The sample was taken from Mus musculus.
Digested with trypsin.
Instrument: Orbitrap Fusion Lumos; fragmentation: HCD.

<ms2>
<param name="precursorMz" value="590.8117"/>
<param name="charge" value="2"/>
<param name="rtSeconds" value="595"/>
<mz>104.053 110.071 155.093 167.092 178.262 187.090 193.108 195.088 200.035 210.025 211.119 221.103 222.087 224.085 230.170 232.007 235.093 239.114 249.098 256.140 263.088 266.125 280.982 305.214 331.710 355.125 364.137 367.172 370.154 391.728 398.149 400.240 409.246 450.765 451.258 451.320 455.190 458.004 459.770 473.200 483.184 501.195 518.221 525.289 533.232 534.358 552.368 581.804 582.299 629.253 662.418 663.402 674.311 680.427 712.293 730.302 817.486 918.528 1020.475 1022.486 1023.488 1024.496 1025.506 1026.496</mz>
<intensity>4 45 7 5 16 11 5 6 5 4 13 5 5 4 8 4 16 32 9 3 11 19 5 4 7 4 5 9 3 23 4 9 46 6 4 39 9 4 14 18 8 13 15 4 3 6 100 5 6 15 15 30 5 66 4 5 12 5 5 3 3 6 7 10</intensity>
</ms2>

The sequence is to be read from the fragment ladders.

Precursor m/z 590.8117, charge 2+, neutral mass 1179.609 Da.

y ions: C-terminus first, starting mass water plus a proton (19.018):
y1 451.320: +432.302 = K(+304.21)
y2 552.368: +101.048 = T
y3 680.427: +128.059 = Q
y4 817.486: +137.059 = H
y5 918.528: +101.042 = T
Beyond the last y ion, up to the whole peptide (MH+): 262.09 = possibly D + F, or M + M

Reading the b ions from the N-terminus, with a proton (1.007) as the start:
b2 263.088: +262.081 = possibly D + F, or D + M(+15.99), or M + M
b3 364.137: +101.049 = T
b4 501.195: +137.058 = H
b5 629.253: +128.058 = Q
b6 730.302: +101.049 = T
Difference between MH+ less water and the last b ion: 432.30 = K(+304.21)

Result: (262.081 Da)THQTK[+304.2071], incomplete where a mass is shown.

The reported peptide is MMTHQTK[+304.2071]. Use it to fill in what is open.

262.081 = MM (calculated 262.081)
The whole peptide comes to 1179.606 Da, against 1179.609 measured.

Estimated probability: 99%
Fragment ions: [(104.053, "M immonium"), (110.071, "H immonium"), (211.119, "int. TH-CO"), (221.103, "int. TH-H2O"), (235.093, "a2"), (239.114, "int. TH"), (263.088, "b2"), (266.125, "int. HQ"), (305.214, "cleaved tag"), (364.137, "b3"), (367.172, "int. THQ"), (370.154, "int. MTH"), (400.240, "y4-H2O++"), (409.246, "y4++"), (450.765, "y5-H2O++"), (451.258, "y5-NH3++"), (451.320, "y1"), (459.770, "y5++"), (473.200, "a4"), (483.184, "b4-H2O"), (501.195, "b4"), (525.289, "y6++"), (534.358, "y2-H2O"), (552.368, "y2"), (581.804, "parent-H2O++"), (582.299, "parent-NH3++"), (629.253, "b5"), (662.418, "y3-H2O"), (663.402, "y3-NH3"), (680.427, "y3"), (712.293, "b6-H2O"), (730.302, "b6"), (817.486, "y4"), (918.528, "y5")]